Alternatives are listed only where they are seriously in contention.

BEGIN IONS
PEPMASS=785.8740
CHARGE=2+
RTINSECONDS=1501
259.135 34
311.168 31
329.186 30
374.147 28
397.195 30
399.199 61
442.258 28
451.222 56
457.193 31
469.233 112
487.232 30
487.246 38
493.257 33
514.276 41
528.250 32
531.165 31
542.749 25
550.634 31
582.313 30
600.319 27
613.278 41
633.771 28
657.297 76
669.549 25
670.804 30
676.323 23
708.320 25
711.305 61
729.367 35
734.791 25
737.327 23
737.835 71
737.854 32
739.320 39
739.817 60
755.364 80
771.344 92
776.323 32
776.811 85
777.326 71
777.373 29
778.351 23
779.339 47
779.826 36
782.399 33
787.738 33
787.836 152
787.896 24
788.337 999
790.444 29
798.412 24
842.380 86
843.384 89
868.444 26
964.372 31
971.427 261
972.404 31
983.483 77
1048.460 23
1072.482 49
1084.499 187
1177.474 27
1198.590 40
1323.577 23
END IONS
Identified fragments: y5 (613.278), y7 +GT (771.344), y8 +A (842.380), y9 +E (971.427), y10 +I (1084.499), y10++ (542.749), b6 (487.246), b7 +I (600.319), b8 +E (729.367), b6-H2O (469.233), b7-H2O (582.313), b9-H2O (782.399), precursor-NH3++ (777.373), y8 iso1 (843.384)
First choice: SAGASIIEAGTSESYK (confidence 90%)
PTMs: none
Elemental formula: C66H107N17O27
Calculated monoisotopic mass: 1569.7522 Da
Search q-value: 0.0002

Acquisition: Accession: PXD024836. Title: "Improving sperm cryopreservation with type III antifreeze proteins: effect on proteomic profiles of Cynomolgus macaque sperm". Sample details: organism: Macaca fascicularis; material: sperm. The peptides come from proteins digested with trypsin. Analysis was carried out on timsTOF Pro.